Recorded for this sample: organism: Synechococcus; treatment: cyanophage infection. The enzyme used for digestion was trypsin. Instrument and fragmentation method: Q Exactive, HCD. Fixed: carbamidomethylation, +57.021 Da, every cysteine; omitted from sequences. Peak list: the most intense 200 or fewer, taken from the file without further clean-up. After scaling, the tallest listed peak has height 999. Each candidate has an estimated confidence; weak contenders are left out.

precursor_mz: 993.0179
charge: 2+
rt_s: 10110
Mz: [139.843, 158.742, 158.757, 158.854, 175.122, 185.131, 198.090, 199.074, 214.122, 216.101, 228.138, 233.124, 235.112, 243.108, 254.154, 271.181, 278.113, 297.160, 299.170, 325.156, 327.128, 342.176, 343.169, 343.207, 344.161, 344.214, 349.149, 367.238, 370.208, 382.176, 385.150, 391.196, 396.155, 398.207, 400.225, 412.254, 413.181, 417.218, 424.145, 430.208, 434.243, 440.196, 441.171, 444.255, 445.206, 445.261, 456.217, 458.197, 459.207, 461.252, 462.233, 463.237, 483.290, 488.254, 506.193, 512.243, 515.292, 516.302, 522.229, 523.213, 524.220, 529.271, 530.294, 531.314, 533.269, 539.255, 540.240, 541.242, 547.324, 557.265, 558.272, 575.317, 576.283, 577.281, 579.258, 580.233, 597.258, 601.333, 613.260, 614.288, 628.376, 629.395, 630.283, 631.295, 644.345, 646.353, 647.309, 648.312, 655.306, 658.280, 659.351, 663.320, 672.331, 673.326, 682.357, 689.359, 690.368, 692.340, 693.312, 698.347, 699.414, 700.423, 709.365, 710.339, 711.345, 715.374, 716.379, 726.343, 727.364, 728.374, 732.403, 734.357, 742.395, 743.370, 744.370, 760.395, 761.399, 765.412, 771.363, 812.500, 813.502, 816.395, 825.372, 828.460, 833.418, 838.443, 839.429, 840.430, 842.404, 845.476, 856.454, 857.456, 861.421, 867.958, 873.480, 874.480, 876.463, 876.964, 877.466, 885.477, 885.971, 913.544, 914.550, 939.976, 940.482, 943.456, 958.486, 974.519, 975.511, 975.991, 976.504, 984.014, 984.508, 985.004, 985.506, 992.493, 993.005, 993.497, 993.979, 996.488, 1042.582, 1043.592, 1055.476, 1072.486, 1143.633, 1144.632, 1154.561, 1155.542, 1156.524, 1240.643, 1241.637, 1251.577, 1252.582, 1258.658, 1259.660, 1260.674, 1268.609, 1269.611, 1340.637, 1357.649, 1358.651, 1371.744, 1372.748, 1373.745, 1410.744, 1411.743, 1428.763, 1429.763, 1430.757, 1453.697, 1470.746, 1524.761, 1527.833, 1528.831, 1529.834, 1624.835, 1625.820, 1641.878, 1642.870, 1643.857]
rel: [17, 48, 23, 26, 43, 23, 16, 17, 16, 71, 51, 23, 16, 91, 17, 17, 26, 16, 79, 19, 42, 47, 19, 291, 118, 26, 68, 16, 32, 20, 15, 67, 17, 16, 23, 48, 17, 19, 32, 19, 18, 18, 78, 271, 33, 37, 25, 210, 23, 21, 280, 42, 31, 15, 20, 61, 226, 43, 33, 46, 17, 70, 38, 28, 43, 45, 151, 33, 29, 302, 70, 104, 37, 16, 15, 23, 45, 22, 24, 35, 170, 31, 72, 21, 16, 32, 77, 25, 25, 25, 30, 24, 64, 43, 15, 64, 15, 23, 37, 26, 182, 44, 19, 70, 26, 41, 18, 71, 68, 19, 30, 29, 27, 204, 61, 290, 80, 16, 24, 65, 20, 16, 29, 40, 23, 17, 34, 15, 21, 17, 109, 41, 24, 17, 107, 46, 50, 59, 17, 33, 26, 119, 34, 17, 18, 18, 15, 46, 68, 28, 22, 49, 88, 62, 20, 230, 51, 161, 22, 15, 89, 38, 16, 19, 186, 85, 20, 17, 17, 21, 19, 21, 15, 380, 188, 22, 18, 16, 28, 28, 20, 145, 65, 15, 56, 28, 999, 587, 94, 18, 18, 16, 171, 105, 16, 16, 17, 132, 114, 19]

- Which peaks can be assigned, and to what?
  1428.76 y14, 1429.76 y14 iso1, 1258.66 y12, 557.27 b5, 343.21 y3, 444.26 y4, 515.29 y5, 458.20 b4, 1259.66 y12 iso1, 1143.63 y11, 699.41 y7, 1527.83 y15, 628.38 y6, 540.24 b5-NH3, 1371.74 y13, 1641.88 y16, 913.54 y9, 1642.87 y16 iso1, 1528.83 y15 iso1, 1430.76 y14 iso2, 243.11 NQ internal, 1042.58 y10, 984.51 precursor-NH3++, 1144.63 y11 iso1, 441.17 b4-NH3, 558.27 b5 iso1, 710.34 b7-NH3, 529.27 a5, 727.36 b7, 812.50 y8, 1372.75 y13 iso1, 985.00 precursor-NH3++ iso1, 876.96 y17-NH3++, 1410.74 y14-H2O, 876.46 y17-H2O++, 984.01 precursor-H2O++, 342.18 QNV internal, 597.26 b6-NH3, 539.26 b5-H2O, 700.42 y7 iso1, 327.13 b3-NH3, 1043.59 y10 iso1, 445.26 y4 iso1, 614.29 b6, 914.55 y9 iso1, 541.24 b5-NH3 iso1, 885.48 y17++, 825.37 b8-NH3, 1357.65 b13, 1411.74 y14-H2O iso1, 1340.64 b13-NH3, 711.35 b7-NH3 iso1, 885.97 y17++ iso1, 456.22 NQNV internal, 459.21 LDTE internal, 1260.67 y12 iso2, 1240.64 y12-H2O, 842.40 b8, 1358.65 b13 iso1, 985.51 precursor-NH3++ iso2, 813.50 y8 iso1, 1241.64 y12-H2O iso1, 709.37 b7-H2O, 728.37 b7 iso1, 1072.49 b10, 943.46 b9, 1453.70 b14-NH3, 1470.75 b14, 1268.61 b12-H2O, 877.47 y17-NH3++ iso1, 1269.61 b12-H2O iso1, 1524.76 b15-NH3, 198.09 b2-H2O, 1529.83 y15 iso2, 1373.75 y13 iso2

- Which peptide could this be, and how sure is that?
  TNQNVGLDTETLALATPAR (prob. 98%)

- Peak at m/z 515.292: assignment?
  What appears at m/z 515.292 is y5, namely the last 5 residues (ATPAR), charge 1+.

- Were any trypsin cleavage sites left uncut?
  Count: 0.

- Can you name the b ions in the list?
  b4, b5, b6, b7, b8, b9, b10, b13 and b14.

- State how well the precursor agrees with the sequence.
  Theoretical m/z = 993.0185, thus error = -0.6 ppm.